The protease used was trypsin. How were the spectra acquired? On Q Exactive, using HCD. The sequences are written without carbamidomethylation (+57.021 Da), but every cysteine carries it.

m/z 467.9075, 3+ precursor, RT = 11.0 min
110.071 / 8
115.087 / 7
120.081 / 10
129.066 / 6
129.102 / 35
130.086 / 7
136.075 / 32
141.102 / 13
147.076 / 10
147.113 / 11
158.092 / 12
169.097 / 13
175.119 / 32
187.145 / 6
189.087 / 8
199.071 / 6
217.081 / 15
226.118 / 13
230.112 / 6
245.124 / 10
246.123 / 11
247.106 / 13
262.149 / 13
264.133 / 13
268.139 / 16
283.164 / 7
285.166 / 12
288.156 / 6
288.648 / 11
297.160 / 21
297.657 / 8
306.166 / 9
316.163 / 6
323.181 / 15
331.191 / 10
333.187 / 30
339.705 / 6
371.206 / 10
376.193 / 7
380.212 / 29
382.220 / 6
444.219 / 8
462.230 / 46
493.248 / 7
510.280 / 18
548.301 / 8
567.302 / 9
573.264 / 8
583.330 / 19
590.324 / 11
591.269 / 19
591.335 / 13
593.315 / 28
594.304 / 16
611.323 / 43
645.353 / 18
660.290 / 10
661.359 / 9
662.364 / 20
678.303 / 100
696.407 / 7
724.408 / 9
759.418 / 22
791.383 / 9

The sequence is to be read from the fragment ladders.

With m/z 467.9075 and charge 3+, the precursor has a neutral mass of 1400.701 Da.

y ladder from the C-terminus, baseline water + proton = 19.018:
y1 175.119: +156.101 = R
y2 262.149: +87.030 = S
y3 333.187: +71.038 = A
y4 462.230: +129.043 = E
y5 591.269: +129.039 = E
y6 678.303: +87.034 = S
y7 791.383: +113.080 = L/I
Last y -> MH+ (whole peptide): 610.32 = an unassigned stretch

b-ion series, N-terminus onward, starting at 1.007 (a proton):
b2 285.166: +284.159 = tentatively Q + R, order unknown
b3 382.220: +97.054 = P
b4 510.280: +128.060 = Q
b5 611.323: +101.043 = T
b6 724.408: +113.085 = L/I

These steps get as far as <284.159>PQTLSEEASR, leaving the gaps open. L stands for leucine or isoleucine, which have the same mass.

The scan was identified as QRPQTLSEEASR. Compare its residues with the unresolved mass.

284.159 = QR (calculated 284.160)
Whole peptide: calculated 1400.701 Da, measured 1400.701.

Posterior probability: 0.99
Matched peaks: 158.092 (y1-NH3); 175.119 (y1); 189.087 (SE-CO internal); 199.071 (SE-H2O internal); 217.081 (SE internal); 226.118 (PQ internal); 230.112 (QT internal); 245.124 (y2-NH3); 262.149 (y2); 268.139 (b2-NH3); 285.166 (b2); 297.160 (b5-H2O^2); 306.166 (b5^2); 316.163 (y3-NH3); 333.187 (y3); 382.220 (b3); 444.219 (y4-H2O); 462.230 (y4); 493.248 (b4-NH3); 510.280 (b4); 573.264 (y5-H2O); 583.330 (a5); 591.269 (y5); 593.315 (b5-H2O); 594.304 (b5-NH3); 611.323 (b5); 660.290 (y6-H2O); 678.303 (y6); 724.408 (b6); 791.383 (y7)